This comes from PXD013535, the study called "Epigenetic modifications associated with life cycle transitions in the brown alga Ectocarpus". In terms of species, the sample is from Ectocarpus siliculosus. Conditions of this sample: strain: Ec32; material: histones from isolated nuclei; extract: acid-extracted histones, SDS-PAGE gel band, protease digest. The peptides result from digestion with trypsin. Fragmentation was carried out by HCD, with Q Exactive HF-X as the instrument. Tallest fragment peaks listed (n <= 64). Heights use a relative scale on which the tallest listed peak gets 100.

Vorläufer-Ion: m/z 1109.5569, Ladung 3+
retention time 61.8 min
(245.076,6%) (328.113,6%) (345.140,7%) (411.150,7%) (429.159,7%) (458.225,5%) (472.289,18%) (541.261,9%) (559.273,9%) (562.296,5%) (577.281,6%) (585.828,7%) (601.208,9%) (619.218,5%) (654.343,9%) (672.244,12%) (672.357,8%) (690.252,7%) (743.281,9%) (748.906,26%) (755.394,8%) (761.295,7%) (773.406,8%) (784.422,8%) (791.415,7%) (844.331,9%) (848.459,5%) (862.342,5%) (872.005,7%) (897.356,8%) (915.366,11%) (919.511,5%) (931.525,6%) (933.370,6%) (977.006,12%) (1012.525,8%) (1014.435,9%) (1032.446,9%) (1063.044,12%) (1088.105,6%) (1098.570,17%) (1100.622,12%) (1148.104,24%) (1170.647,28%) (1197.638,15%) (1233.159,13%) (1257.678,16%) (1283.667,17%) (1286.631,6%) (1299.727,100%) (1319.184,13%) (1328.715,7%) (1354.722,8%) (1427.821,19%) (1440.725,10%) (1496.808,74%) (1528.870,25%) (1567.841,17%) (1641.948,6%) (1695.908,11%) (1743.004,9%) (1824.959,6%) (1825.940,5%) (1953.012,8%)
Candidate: EDTTGDAATAVVATAGAEGAAPAASPAATETKPSLR
Estimated confidence: 90%
Lower-ranked matches: n/a
Modified residues: none | Chemical formula: C138H228N40O55 | Matched intensity: 64% | Backbone bonds with an ion: 21 of 35 | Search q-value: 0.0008 | Source protein: Glutathione peroxidase (GPX, D7G2W3) | Location: 56-91 | Measured neutral mass: 3325.649 Da | Stretches of unproven order: E1-D2, G5-D6, G16-A17, G19-A20, P22-A23, P26-A28, T29-K32, P33-R36
What each peak is: 472.289 (y4), 931.525 (y8), 1170.647 (y11), 585.828 (y11++), 1257.678 (y12), 1328.715 (y13), 1496.808 (y15), 748.906 (y15++), 1567.841 (y16), 784.422 (y16++), 1695.908 (y18), 848.459 (y18++), 1824.959 (y19), 1953.012 (y21), 977.006 (y21++), 1012.525 (y22++), 1063.044 (y23++), 1098.570 (y24++), 1148.104 (y25++), 1197.638 (y26++), 1233.159 (y27++), 1283.667 (y28++), 1319.184 (y29++), 1354.722 (y30++), 1440.725 (y32++), 245.076 (b2), 619.218 (b6), 690.252 (b7), 761.295 (b8), 862.342 (b9), 933.370 (b10), 1032.446 (b11), 328.113 (b3-H2O), 429.159 (b4-H2O), 601.208 (b6-H2O), 672.244 (b7-H2O), 743.281 (b8-H2O), 844.331 (b9-H2O), 915.366 (b10-H2O), 1014.435 (b11-H2O), 345.140 (int. TGDA)